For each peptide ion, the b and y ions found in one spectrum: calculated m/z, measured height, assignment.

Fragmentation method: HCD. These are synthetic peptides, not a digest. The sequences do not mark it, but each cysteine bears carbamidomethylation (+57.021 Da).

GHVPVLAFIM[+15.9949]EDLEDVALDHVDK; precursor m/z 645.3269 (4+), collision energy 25
m/z=1497.71 h=3 ion=y13+
m/z=1140.55 h=3 ion=y10+
m/z=1011.51 h=7 ion=y9+
m/z=988.47 h=8 ion=y17++
m/z=952.95 h=19 ion=y16++
m/z=934.55 h=7 ion=b9+
m/z=896.48 h=3 ion=y8+
m/z=879.42 h=43 ion=y15++
m/z=822.87 h=100 ion=y14++
m/z=821.47 h=50 ion=b8+
m/z=797.42 h=11 ion=y7+
m/z=762.38 h=4 ion=y20+++
m/z=749.36 h=32 ion=y13++
m/z=726.38 h=9 ion=y6+
m/z=684.84 h=17 ion=y12++
m/z=674.40 h=53 ion=b7+
m/z=659.32 h=6 ion=y17+++
m/z=635.64 h=28 ion=y16+++
m/z=627.32 h=8 ion=y11++
m/z=613.29 h=4 ion=y5+
m/z=603.36 h=20 ion=b6+
m/z=586.61 h=30 ion=y15+++
m/z=548.92 h=13 ion=y14+++
m/z=498.27 h=3 ion=y4+
m/z=490.28 h=13 ion=b5+
m/z=467.78 h=9 ion=b9++
m/z=411.24 h=19 ion=b8++
m/z=337.70 h=12 ion=b7++
m/z=294.16 h=14 ion=b3+
m/z=195.09 h=8 ion=b2+
m/z=147.11 h=2 ion=y1+

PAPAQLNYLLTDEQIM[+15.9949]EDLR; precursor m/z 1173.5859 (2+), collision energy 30
m/z=1881.93 h=19 ion=y15+
m/z=1768.84 h=30 ion=y14+
m/z=1667.86 h=21 ion=b15+
m/z=1654.80 h=31 ion=y13+
m/z=1491.74 h=56 ion=y12+
m/z=1378.65 h=86 ion=y11+
m/z=1265.57 h=79 ion=y10+
m/z=1089.54 h=100 ion=y18++
m/z=1049.49 h=35 ion=y8+
m/z=968.52 h=24 ion=b9+
m/z=920.45 h=25 ion=y7+
m/z=855.44 h=28 ion=b8+
m/z=792.39 h=14 ion=y6+
m/z=692.37 h=20 ion=b7+
m/z=679.31 h=25 ion=y5+
m/z=578.33 h=52 ion=b6+
m/z=465.25 h=48 ion=b5+
m/z=337.19 h=21 ion=b4+
m/z=288.20 h=94 ion=y2+
m/z=175.12 h=19 ion=y1+
m/z=169.10 h=43 ion=b2+

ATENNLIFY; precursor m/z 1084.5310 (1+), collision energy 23
m/z=912.45 h=2 ion=y7+
m/z=903.46 h=46 ion=b8+
m/z=783.40 h=2 ion=y6+
m/z=756.39 h=100 ion=b7+
m/z=669.36 h=2 ion=y5+
m/z=643.30 h=76 ion=b6+
m/z=555.32 h=1 ion=y4+
m/z=530.22 h=13 ion=b5+
m/z=442.23 h=1 ion=y3+
m/z=416.18 h=3 ion=b4+
m/z=329.15 h=2 ion=y2+

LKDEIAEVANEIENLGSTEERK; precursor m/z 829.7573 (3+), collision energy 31
m/z=1817.89 h=1 ion=y16+
m/z=1688.84 h=2 ion=y15+
m/z=1589.78 h=8 ion=y14+
m/z=1568.78 h=1 ion=b14+
m/z=1518.74 h=7 ion=y13+
m/z=1454.74 h=2 ion=b13+
m/z=1404.70 h=4 ion=y12+
m/z=1325.69 h=4 ion=b12+
m/z=1275.65 h=13 ion=y11+
m/z=1212.61 h=15 ion=b11+
m/z=1187.59 h=2 ion=y21++
m/z=1162.57 h=37 ion=y10+
m/z=1123.54 h=24 ion=y20++
m/z=1083.57 h=6 ion=b10+
m/z=1066.03 h=6 ion=y19++
m/z=1033.53 h=30 ion=y9+
m/z=1001.51 h=10 ion=y18++
m/z=969.53 h=10 ion=b9+
m/z=944.97 h=26 ion=y17++
m/z=919.48 h=20 ion=y8+
m/z=913.46 h=1 ion=b17++
m/z=909.45 h=9 ion=y16++
m/z=898.49 h=14 ion=b8+
m/z=844.93 h=12 ion=y15++
m/z=841.44 h=2 ion=b15++
m/z=806.40 h=100 ion=y7+
m/z=799.42 h=13 ion=b7+
m/z=795.39 h=17 ion=y14++
m/z=784.89 h=2 ion=b14++
m/z=759.87 h=6 ion=y13++
m/z=749.38 h=19 ion=y6+
m/z=727.87 h=1 ion=b13++
m/z=702.85 h=3 ion=y12++
m/z=670.38 h=9 ion=b6+
m/z=663.35 h=5 ion=b12++
m/z=662.35 h=12 ion=y5+
m/z=638.33 h=7 ion=y11++
m/z=606.81 h=13 ion=b11++
m/z=599.34 h=14 ion=b5+
m/z=581.79 h=6 ion=y10++
m/z=561.30 h=6 ion=y4+
m/z=542.29 h=5 ion=b10++
m/z=517.27 h=7 ion=y9++
m/z=486.26 h=18 ion=b4+
m/z=460.25 h=8 ion=y8++
m/z=449.75 h=1 ion=b8++
m/z=432.26 h=13 ion=y3+
m/z=403.70 h=7 ion=y7++
m/z=400.21 h=1 ion=b7++
m/z=375.19 h=3 ion=y6++
m/z=357.21 h=12 ion=b3+
m/z=331.68 h=1 ion=y5++
m/z=303.21 h=13 ion=y2+
m/z=242.19 h=24 ion=b2+
m/z=147.11 h=4 ion=y1+

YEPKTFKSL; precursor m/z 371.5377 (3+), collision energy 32
m/z=723.44 h=54 ion=y6+
m/z=595.34 h=52 ion=y5+
m/z=494.30 h=32 ion=y4+
m/z=410.75 h=46 ion=y7++
m/z=362.22 h=17 ion=y6++
m/z=347.23 h=87 ion=y3+
m/z=293.11 h=37 ion=b2+
m/z=219.13 h=100 ion=y2+
m/z=132.10 h=70 ion=y1+

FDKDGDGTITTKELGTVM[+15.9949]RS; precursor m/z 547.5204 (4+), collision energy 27
m/z=949.43 h=3 ion=b9+
m/z=908.45 h=6 ion=y8+
m/z=841.42 h=2 ion=y16++
m/z=836.34 h=26 ion=b8+
m/z=789.89 h=3 ion=b15++
m/z=779.41 h=7 ion=y7+
m/z=755.40 h=3 ion=y14++
m/z=735.29 h=6 ion=b7+
m/z=726.89 h=2 ion=y13++
m/z=704.83 h=7 ion=b13++
m/z=680.67 h=7 ion=y19+++
m/z=678.27 h=5 ion=b6+
m/z=676.37 h=32 ion=y12++
m/z=666.32 h=16 ion=y6+
m/z=642.33 h=3 ion=y18+++
m/z=619.82 h=100 ion=y11++
m/z=609.30 h=7 ion=y5+
m/z=569.30 h=18 ion=y10++
m/z=563.25 h=2 ion=b5+
m/z=542.28 h=3 ion=y15+++
m/z=525.74 h=3 ion=b10++
m/z=518.78 h=10 ion=y9++
m/z=508.25 h=14 ion=y4+
m/z=475.22 h=2 ion=b9++
m/z=470.22 h=1 ion=b13+++
m/z=451.25 h=3 ion=y12+++
m/z=418.67 h=9 ion=b8++
m/z=413.55 h=1 ion=y11+++
m/z=409.19 h=20 ion=y3+
m/z=391.20 h=1 ion=b3+
m/z=390.21 h=1 ion=y7++
m/z=368.15 h=2 ion=b7++
m/z=339.64 h=3 ion=b6++
m/z=333.67 h=1 ion=y6++
m/z=305.15 h=4 ion=y5++
m/z=263.10 h=5 ion=b2+
m/z=262.15 h=1 ion=y2+
m/z=254.63 h=4 ion=y4++
m/z=106.05 h=5 ion=y1+

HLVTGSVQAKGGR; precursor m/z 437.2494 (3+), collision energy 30
m/z=960.52 h=29 ion=y10+
m/z=893.48 h=3 ion=b9+
m/z=859.47 h=33 ion=y9+
m/z=822.45 h=6 ion=b8+
m/z=802.45 h=8 ion=y8+
m/z=715.42 h=13 ion=y7+
m/z=694.39 h=16 ion=b7+
m/z=616.35 h=70 ion=y6+
m/z=595.32 h=56 ion=b6+
m/z=586.84 h=25 ion=y12++
m/z=568.31 h=1 ion=b12++
m/z=530.30 h=91 ion=y11++
m/z=508.29 h=14 ion=b5+
m/z=488.29 h=100 ion=y5+
m/z=480.76 h=97 ion=y10++
m/z=451.27 h=5 ion=b4+
m/z=447.25 h=1 ion=b9++
m/z=430.24 h=35 ion=y9++
m/z=417.26 h=50 ion=y4+
m/z=411.73 h=1 ion=b8++
m/z=401.73 h=11 ion=y8++
m/z=358.21 h=12 ion=y7++
m/z=350.22 h=16 ion=b3+
m/z=347.70 h=3 ion=b7++
m/z=308.68 h=8 ion=y6++
m/z=298.16 h=5 ion=b6++
m/z=289.16 h=59 ion=y3+
m/z=251.15 h=95 ion=b2+
m/z=244.65 h=7 ion=y5++
m/z=232.14 h=3 ion=y2+
m/z=209.13 h=7 ion=y4++
m/z=175.12 h=7 ion=y1+